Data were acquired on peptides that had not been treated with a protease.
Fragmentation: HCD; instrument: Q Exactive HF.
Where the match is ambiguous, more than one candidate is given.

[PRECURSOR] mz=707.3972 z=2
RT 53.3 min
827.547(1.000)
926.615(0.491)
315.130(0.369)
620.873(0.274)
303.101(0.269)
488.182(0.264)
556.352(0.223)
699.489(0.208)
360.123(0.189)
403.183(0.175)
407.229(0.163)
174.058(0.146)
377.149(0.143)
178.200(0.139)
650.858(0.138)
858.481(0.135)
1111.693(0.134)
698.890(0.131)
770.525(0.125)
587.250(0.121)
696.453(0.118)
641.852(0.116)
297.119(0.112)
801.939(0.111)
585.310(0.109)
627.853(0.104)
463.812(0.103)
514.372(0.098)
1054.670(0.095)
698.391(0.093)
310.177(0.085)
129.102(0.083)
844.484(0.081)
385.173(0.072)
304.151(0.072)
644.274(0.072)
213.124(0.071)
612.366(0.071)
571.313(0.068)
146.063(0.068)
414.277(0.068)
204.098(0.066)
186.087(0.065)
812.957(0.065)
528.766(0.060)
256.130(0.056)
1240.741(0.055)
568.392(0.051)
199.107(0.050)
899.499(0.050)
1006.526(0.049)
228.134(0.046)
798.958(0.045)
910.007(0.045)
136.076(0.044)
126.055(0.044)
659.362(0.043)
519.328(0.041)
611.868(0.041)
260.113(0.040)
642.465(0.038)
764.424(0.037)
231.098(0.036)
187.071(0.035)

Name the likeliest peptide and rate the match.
{"[+42.0106]-MEGQVGAGKRILI": 0.99}

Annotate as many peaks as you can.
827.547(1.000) [y_8]
926.615(0.491) [y_9]
315.130(0.369) [internal EGQ]
620.873(0.274) [y_12^2+]
303.101(0.269) [b_2]
488.182(0.264) [b_4]
556.352(0.223) [y_11^2+]
699.489(0.208) [y_6]
360.123(0.189) [b_3]
403.183(0.175) [?]
407.229(0.163) [?]
174.058(0.146) [b_1]
377.149(0.143) [?]
178.200(0.139) [?]
650.858(0.138) [?]
858.481(0.135) [?]
1111.693(0.134) [y_11]
698.890(0.131) [precursor-NH3^2+]
770.525(0.125) [y_7]
587.250(0.121) [b_5]
696.453(0.118) [?]
641.852(0.116) [b_12^2+]
297.119(0.112) [internal EGQ-H2O]
801.939(0.111) [?]
585.310(0.109) [b_11^2+]
627.853(0.104) [?]
463.812(0.103) [y_9^2+]
514.372(0.098) [y_4]
1054.670(0.095) [y_10]
698.391(0.093) [precursor-H2O^2+]
310.177(0.085) [?]
129.102(0.083) [?]
844.484(0.081) [?]
385.173(0.072) [?]
304.151(0.072) [?]
644.274(0.072) [b_6]
213.124(0.071) [?]
612.366(0.071) [y_12-NH3^2+]
571.313(0.068) [?]
146.063(0.068) [a_1]
414.277(0.068) [y_8^2+]
204.098(0.066) [?]
186.087(0.065) [internal GQ]
812.957(0.065) [?]
528.766(0.060) [b_10^2+]
256.130(0.056) [?]
1240.741(0.055) [y_12]
568.392(0.051) [?]
199.107(0.050) [?]
899.499(0.050) [?]
1006.526(0.049) [?]
228.134(0.046) [internal QV]
798.958(0.045) [?]
910.007(0.045) [?]
136.076(0.044) [?]
126.055(0.044) [?]
659.362(0.043) [?]
519.328(0.041) [y_10-NH3^2+]
611.868(0.041) [y_12-H2O^2+]
260.113(0.040) [?]
642.465(0.038) [y_5]
764.424(0.037) [?]
231.098(0.036) [?]
187.071(0.035) [internal EG]

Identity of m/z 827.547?
The peak at m/z 827.547 is y_8: the last 8 residues (GAGKRILI), charge 1+.

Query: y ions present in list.
y4, y5, y6, y7, y8, y9, y10, y11 and y12.

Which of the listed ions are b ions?
b1, b2, b3, b4, b5, b6, b10, b11 and b12.

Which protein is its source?
DJ-1/PfpI domain-containing protein (LOC112288629, A9RPR5), residues 1 to 13.